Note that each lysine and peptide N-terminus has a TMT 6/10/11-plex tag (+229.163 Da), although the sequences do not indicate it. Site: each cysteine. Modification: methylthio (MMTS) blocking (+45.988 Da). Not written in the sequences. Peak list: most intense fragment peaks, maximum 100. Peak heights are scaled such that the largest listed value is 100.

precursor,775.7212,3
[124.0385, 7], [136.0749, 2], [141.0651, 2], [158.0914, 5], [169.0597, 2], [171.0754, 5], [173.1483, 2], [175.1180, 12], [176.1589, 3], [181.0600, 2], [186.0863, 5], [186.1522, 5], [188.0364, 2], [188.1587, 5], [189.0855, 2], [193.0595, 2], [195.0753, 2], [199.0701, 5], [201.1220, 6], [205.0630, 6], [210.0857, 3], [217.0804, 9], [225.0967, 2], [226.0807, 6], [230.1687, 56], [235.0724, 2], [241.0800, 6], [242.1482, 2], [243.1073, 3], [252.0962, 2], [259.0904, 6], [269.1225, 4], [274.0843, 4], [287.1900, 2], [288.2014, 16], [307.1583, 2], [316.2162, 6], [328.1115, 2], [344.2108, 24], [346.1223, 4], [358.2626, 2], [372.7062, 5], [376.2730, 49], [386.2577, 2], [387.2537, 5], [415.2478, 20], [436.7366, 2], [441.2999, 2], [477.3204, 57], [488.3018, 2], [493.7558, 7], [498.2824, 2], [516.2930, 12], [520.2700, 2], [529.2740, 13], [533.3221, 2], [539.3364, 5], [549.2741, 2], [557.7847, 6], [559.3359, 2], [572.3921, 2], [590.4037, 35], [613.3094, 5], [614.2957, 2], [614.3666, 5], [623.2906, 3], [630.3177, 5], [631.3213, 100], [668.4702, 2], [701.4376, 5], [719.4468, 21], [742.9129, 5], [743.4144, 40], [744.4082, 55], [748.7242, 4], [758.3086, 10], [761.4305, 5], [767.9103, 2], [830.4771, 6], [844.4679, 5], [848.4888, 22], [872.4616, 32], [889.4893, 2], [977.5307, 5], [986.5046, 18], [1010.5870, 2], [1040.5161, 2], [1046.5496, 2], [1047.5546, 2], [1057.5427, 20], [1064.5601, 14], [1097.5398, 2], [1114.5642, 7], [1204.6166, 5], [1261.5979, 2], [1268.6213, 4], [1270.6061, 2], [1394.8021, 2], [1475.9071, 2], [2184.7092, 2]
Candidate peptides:
1) NATDLQNAGM[+15.9949]SEEELTK: 99%
PTMs: oxidation on M10; Chemical formula: C90[13C]8H163N23[15N]2O37S; Precursor mass error: -6.6 ppm; Intensity explained: 74%; Neutral mass: 2324.142 Da
Interpreted peaks:
mz,ion
376.27,y1
477.32,y2
590.40,y3
719.45,y4
848.49,y5
977.53,y6
1064.56,y7
1268.62,y9
344.21,b1
415.25,b2
516.29,b3
631.32,b4
744.41,b5
872.46,b6
986.50,b7
1057.54,b8
1114.56,b9
1261.60,b10
358.26,y1-H2O
572.39,y3-H2O
287.19,y3-NH3^2
701.44,y4-H2O
830.48,y5-H2O
1046.55,y7-H2O
1204.62,y9-CH4SO
498.28,b3-H2O
613.31,b4-H2O
614.30,b4-NH3
1040.52,b8-NH3
1097.54,b9-NH3
316.22,a1
387.25,a2
488.30,a3
844.47,a6
158.09,internal-NA-CO
186.09,internal-NA
189.09,internal-TD-CO
199.07,internal-TD-H2O
205.06,internal-GM[+15.9949]
217.08,internal-TD
235.07,internal-M[+15.9949]S
241.08,internal-EE-H2O
242.15,internal-LQ
243.11,internal-QN
259.09,internal-EE
328.11,internal-SEE-H2O
346.12,internal-SEE
230.17,intact tag
1047.55,y7-H2O+i

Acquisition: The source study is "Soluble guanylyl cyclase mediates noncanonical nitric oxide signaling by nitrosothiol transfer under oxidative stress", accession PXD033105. Species listed for the study: Mus musculus and Rattus norvegicus. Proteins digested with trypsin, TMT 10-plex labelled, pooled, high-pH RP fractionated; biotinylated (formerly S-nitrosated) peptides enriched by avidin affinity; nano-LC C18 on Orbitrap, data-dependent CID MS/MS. Protein cleavage by trypsin. Instrument of acquisition: Q Exactive HF.